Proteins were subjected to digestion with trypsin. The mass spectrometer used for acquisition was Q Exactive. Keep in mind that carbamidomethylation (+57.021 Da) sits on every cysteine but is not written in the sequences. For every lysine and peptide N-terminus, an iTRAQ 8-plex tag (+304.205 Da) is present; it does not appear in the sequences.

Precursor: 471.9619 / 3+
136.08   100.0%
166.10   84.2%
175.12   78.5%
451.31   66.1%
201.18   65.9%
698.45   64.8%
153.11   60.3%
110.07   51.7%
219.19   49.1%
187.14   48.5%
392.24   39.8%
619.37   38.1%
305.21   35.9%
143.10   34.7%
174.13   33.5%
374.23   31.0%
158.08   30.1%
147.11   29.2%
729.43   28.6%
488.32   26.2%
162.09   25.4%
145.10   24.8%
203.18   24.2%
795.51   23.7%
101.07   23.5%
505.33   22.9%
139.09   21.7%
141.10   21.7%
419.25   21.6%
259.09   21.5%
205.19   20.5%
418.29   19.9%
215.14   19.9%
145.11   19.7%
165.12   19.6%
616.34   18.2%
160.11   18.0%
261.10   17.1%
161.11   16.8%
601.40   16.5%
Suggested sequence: SLNPPLTIVR
Match confidence: firm
Monoisotopic mass: 1412.8658 Da; Precursor error: -1.4 ppm; Share of listed intensity explained: 22%; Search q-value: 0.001; Observed mass: 1412.864 Da
Fragment ions:
136.08   100.0% <unassigned>
166.10   84.2% <unassigned>
175.12   78.5% <y1>
451.31   66.1% <unassigned>
201.18   65.9% <unassigned>
698.45   64.8% <y6>
153.11   60.3% <unassigned>
110.07   51.7% <unassigned>
219.19   49.1% <unassigned>
187.14   48.5% <unassigned>
392.24   39.8% <b1>
619.37   38.1% <b3>
305.21   35.9% <unassigned>
143.10   34.7% <unassigned>
174.13   33.5% <unassigned>
374.23   31.0% <unassigned>
158.08   30.1% <unassigned>
147.11   29.2% <unassigned>
729.43   28.6% <unassigned>
488.32   26.2% <y4>
162.09   25.4% <unassigned>
145.10   24.8% <unassigned>
203.18   24.2% <unassigned>
795.51   23.7% <y7>
101.07   23.5% <unassigned>
505.33   22.9% <b2>
139.09   21.7% <unassigned>
141.10   21.7% <unassigned>
419.25   21.6% <unassigned>
259.09   21.5% <unassigned>
205.19   20.5% <unassigned>
418.29   19.9% <unassigned>
215.14   19.9% <unassigned>
145.11   19.7% <unassigned>
165.12   19.6% <unassigned>
616.34   18.2% <unassigned>
160.11   18.0% <unassigned>
261.10   17.1% <unassigned>
161.11   16.8% <unassigned>
601.40   16.5% <y5>